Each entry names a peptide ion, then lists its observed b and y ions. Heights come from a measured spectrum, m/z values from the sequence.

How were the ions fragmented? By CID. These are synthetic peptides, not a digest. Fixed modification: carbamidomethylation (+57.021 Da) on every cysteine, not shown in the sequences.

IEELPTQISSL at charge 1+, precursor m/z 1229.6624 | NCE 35
372.18 (rel. 1) b3
485.26 (rel. 4) b4
547.31 (rel. 3) y5
582.31 (rel. 1) b5
683.36 (rel. 3) b6
745.41 (rel. 100) y7
811.42 (rel. 45) b7
858.49 (rel. 27) y8
924.50 (rel. 92) b8
987.54 (rel. 11) y9
1011.54 (rel. 20) b9
1098.57 (rel. 44) b10
1116.58 (rel. 9) y10

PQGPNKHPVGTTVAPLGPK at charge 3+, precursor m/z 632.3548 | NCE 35
226.12 (rel. 12) b2
244.17 (rel. 3) y2
256.17 (rel. 1) y5^2
283.14 (rel. 3) b3
301.19 (rel. 4) y3
341.22 (rel. 2) y7^2
380.19 (rel. 4) b4
380.20 (rel. 4) b7^2
414.27 (rel. 4) y4
428.72 (rel. 9) b8^2
442.27 (rel. 2) y9^2
470.78 (rel. 4) y10^2
478.26 (rel. 64) b9^2
494.24 (rel. 5) b5
506.77 (rel. 10) b10^2
511.32 (rel. 17) y5
520.31 (rel. 5) y11^2
557.29 (rel. 28) b11^2
568.84 (rel. 85) y12^2
582.36 (rel. 24) y6
607.82 (rel. 15) b12^2
622.33 (rel. 19) b6
637.37 (rel. 3) y13^2
657.35 (rel. 14) b13^2
681.43 (rel. 21) y7
692.87 (rel. 18) b14^2
701.41 (rel. 4) y14^2
741.40 (rel. 59) b15^2
758.44 (rel. 1) y15^2
759.39 (rel. 25) b7
782.48 (rel. 20) y8
797.94 (rel. 9) b16^2
806.96 (rel. 10) y16^2
835.47 (rel. 100) y17^2
856.44 (rel. 3) b8
874.98 (rel. 6) b18^2
883.52 (rel. 22) y9
940.55 (rel. 71) y10
955.51 (rel. 1) b9
1012.53 (rel. 1) b10
1039.61 (rel. 5) y11
1113.58 (rel. 1) b11
1136.67 (rel. 12) y12
1214.63 (rel. 1) b12
1273.73 (rel. 4) y13
1313.70 (rel. 1) b13
1384.73 (rel. 1) b14

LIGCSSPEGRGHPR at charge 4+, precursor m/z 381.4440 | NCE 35
136.59 (rel. 1) y2^2
137.08 (rel. 1) y3^3
156.09 (rel. 1) y4^3
175.12 (rel. 1) y1
205.12 (rel. 1) y3^2
227.13 (rel. 17) y6^3
227.18 (rel. 17) b2
270.14 (rel. 1) y7^3
272.17 (rel. 1) y2
284.20 (rel. 1) b3
302.49 (rel. 68) y8^3
311.68 (rel. 1) y5^2
331.51 (rel. 3) y9^3
340.19 (rel. 5) y6^2
360.52 (rel. 3) y10^3
404.71 (rel. 3) y7^2
413.86 (rel. 3) y11^3
417.87 (rel. 1) b12^3
432.87 (rel. 100) y12^3
444.23 (rel. 4) b4
453.24 (rel. 91) y8^2
470.56 (rel. 9) y13^3
496.75 (rel. 6) y9^2
529.26 (rel. 1) b10^2
531.26 (rel. 4) b5
540.27 (rel. 15) y10^2
618.29 (rel. 4) b6
620.29 (rel. 1) y11^2
626.30 (rel. 1) b12^2
648.80 (rel. 1) y12^2
715.34 (rel. 1) b7
844.39 (rel. 1) b8

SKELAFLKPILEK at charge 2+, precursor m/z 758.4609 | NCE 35
216.13 (rel. 2) b2
276.16 (rel. 6) y2
345.18 (rel. 15) b3
364.24 (rel. 1) y6^2
389.24 (rel. 12) y3
395.23 (rel. 1) b7^2
420.78 (rel. 1) y7^2
458.26 (rel. 15) b4
459.28 (rel. 4) b8^2
494.32 (rel. 4) y8^2
502.32 (rel. 4) y4
529.30 (rel. 30) b5
564.34 (rel. 3) b10^2
586.38 (rel. 16) y10^2
599.38 (rel. 82) y5
620.89 (rel. 3) b11^2
650.90 (rel. 52) y11^2
676.37 (rel. 35) b6
685.41 (rel. 18) b12^2
727.47 (rel. 73) y6
789.45 (rel. 60) b7
840.56 (rel. 60) y7
917.55 (rel. 28) b8
987.62 (rel. 100) y8
1014.60 (rel. 2) b9
1058.66 (rel. 69) y9
1127.68 (rel. 15) b10
1171.74 (rel. 35) y10
1240.77 (rel. 24) b11
1300.79 (rel. 20) y11
1369.81 (rel. 22) b12

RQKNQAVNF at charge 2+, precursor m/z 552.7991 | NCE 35
166.09 (rel. 2) y1
264.16 (rel. 4) b4^2
280.13 (rel. 34) y2
285.17 (rel. 12) b2
328.19 (rel. 3) b5^2
363.70 (rel. 6) b6^2
379.20 (rel. 6) y3
413.24 (rel. 52) b7^2
413.26 (rel. 52) b3
450.23 (rel. 4) y4
470.26 (rel. 69) b8^2
474.75 (rel. 1) y8^2
527.30 (rel. 16) b4
578.29 (rel. 2) y5
655.36 (rel. 16) b5
692.34 (rel. 2) y6
726.40 (rel. 28) b6
820.43 (rel. 2) y7
825.47 (rel. 100) b7
939.51 (rel. 1) b8
948.49 (rel. 1) y8

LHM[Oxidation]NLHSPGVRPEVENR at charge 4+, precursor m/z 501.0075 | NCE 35
145.08 (rel. 1) y2^2
175.12 (rel. 4) y1
251.15 (rel. 31) b2
259.14 (rel. 3) y4^2
289.16 (rel. 16) y2
300.49 (rel. 2) y7^3
313.16 (rel. 4) b5^2
316.16 (rel. 3) b8^3
335.16 (rel. 2) b9^3
352.52 (rel. 2) y9^3
368.19 (rel. 24) b10^3
372.19 (rel. 6) y6^2
381.69 (rel. 34) b6^2
384.88 (rel. 36) y10^3
398.19 (rel. 6) b3
418.20 (rel. 5) y3
420.22 (rel. 10) b11^3
425.21 (rel. 53) b7^2
450.24 (rel. 6) y7^2
452.57 (rel. 28) b12^3
459.57 (rel. 16) y12^3
497.27 (rel. 1) y13^3
512.23 (rel. 6) b4
517.27 (rel. 8) y4
528.28 (rel. 18) y9^2
528.61 (rel. 18) b14^3
535.28 (rel. 8) y14^3
551.78 (rel. 9) b10^2
571.62 (rel. 13) b15^3
584.29 (rel. 100) y15^3
609.64 (rel. 13) b16^3
620.33 (rel. 89) y11^2
625.31 (rel. 14) b5
629.83 (rel. 57) b11^2
629.98 (rel. 57) y16^3
646.32 (rel. 7) y5
678.35 (rel. 10) b12^2
688.86 (rel. 9) y12^2
742.88 (rel. 2) b13^2
743.37 (rel. 4) y6
745.40 (rel. 3) y13^2
762.37 (rel. 5) b6
792.41 (rel. 2) b14^2
802.42 (rel. 4) y14^2
849.40 (rel. 3) b7
899.47 (rel. 1) y7
913.95 (rel. 1) b16^2
946.46 (rel. 1) b8
998.54 (rel. 1) y8
1003.48 (rel. 1) b9
1102.55 (rel. 1) b10

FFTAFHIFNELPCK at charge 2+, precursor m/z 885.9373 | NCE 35
295.14 (rel. 3) b2
307.14 (rel. 6) y2
396.19 (rel. 3) b3
404.20 (rel. 62) y3
454.22 (rel. 1) y7^2
467.23 (rel. 3) b4
506.26 (rel. 1) b8^2
517.28 (rel. 18) y4
563.28 (rel. 1) b9^2
579.29 (rel. 6) y9^2
614.30 (rel. 3) b5
646.32 (rel. 4) y5
652.83 (rel. 3) y10^2
684.34 (rel. 1) b11^2
688.34 (rel. 9) y11^2
732.87 (rel. 1) b12^2
738.87 (rel. 24) y12^2
751.36 (rel. 22) b6
760.37 (rel. 14) y6
812.40 (rel. 6) y13^2
812.88 (rel. 6) b13^2
864.44 (rel. 35) b7
907.43 (rel. 40) y7
1011.51 (rel. 13) b8
1020.52 (rel. 32) y8
1125.55 (rel. 8) b9
1157.58 (rel. 54) y9
1254.59 (rel. 39) b10
1304.65 (rel. 21) y10
1367.68 (rel. 100) b11
1375.68 (rel. 7) y11
1464.73 (rel. 3) b12
1476.73 (rel. 6) y12
1623.80 (rel. 9) y13
1624.76 (rel. 9) b13

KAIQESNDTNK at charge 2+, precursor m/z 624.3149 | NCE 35
200.14 (rel. 7) b2
261.16 (rel. 12) y2
296.14 (rel. 4) y5^2
313.22 (rel. 18) b3
339.66 (rel. 5) y6^2
362.20 (rel. 76) y3
386.20 (rel. 1) b7^2
404.18 (rel. 1) y7^2
441.28 (rel. 12) b4
443.72 (rel. 10) b8^2
468.21 (rel. 4) y8^2
477.23 (rel. 14) y4
494.24 (rel. 10) b9^2
524.75 (rel. 11) y9^2
551.26 (rel. 9) b10^2
560.27 (rel. 8) y10^2
570.32 (rel. 44) b5
591.27 (rel. 27) y5
657.36 (rel. 5) b6
678.31 (rel. 56) y6
771.40 (rel. 15) b7
807.35 (rel. 60) y7
886.43 (rel. 100) b8
935.41 (rel. 44) y8
987.47 (rel. 28) b9
1048.49 (rel. 61) y9
1101.52 (rel. 33) b10
1119.53 (rel. 84) y10

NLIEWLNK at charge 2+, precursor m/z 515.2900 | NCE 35
147.11 (rel. 1) y1
228.13 (rel. 35) b2
261.16 (rel. 7) y2
280.66 (rel. 1) y4^2
341.22 (rel. 43) b3
345.18 (rel. 1) y5^2
374.24 (rel. 4) y3
401.73 (rel. 2) y6^2
458.27 (rel. 5) y7^2
470.26 (rel. 8) b4
560.32 (rel. 14) y4
656.34 (rel. 5) b5
689.36 (rel. 80) y5
769.42 (rel. 9) b6
802.45 (rel. 100) y6
883.47 (rel. 3) b7
915.53 (rel. 1) y7